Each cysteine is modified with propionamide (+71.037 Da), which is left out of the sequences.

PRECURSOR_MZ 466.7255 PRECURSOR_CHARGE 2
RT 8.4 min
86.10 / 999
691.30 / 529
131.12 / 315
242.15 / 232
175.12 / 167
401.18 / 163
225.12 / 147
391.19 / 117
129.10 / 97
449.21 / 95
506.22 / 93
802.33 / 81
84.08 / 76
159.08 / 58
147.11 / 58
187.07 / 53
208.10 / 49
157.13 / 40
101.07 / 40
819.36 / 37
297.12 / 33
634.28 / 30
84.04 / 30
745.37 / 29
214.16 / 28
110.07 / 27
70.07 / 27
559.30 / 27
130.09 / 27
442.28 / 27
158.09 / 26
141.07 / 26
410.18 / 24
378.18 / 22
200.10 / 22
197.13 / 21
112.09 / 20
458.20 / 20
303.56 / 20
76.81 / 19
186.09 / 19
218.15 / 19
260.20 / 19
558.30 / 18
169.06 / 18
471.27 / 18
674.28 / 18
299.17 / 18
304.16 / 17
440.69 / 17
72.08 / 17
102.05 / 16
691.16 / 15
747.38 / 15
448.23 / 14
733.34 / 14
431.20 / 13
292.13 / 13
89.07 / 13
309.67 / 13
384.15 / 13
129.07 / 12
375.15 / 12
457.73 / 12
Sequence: LQGQDSER
Conf.: 99%
Competing matches: none found
PTMs: none
Elemental formula: C36H61N13O16
Calculated mass: 931.4359 Da
Explained intensity: 66%
Observed mass: 931.436 Da
Order taken from the database: none
Matched peaks: y1 = 175.12, y2 = 304.16, y3 = 391.19, y4 = 506.22, y5 = 634.28, y6 = 691.30, y7 = 819.36, y7^2+ = 410.18, b2 = 242.15, b3 = 299.17, y1-NH3 = 158.09, y6-NH3 = 674.28, y7-NH3 = 802.33, y7-H2O^2+ = 401.18, b2-NH3 = 225.12, a2 = 214.16, int. QG = 186.09, Imm-E-H2O = 84.04, Imm-L/I = 86.10, Imm-Q = 101.07, Imm-E = 102.05, Imm-R-NH3 = 112.09

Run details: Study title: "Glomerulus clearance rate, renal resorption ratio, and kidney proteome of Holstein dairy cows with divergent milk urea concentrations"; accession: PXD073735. The sample was prepared from Bos taurus. Digestion was done with trypsin. Note that the instrument was Q Exactive HF.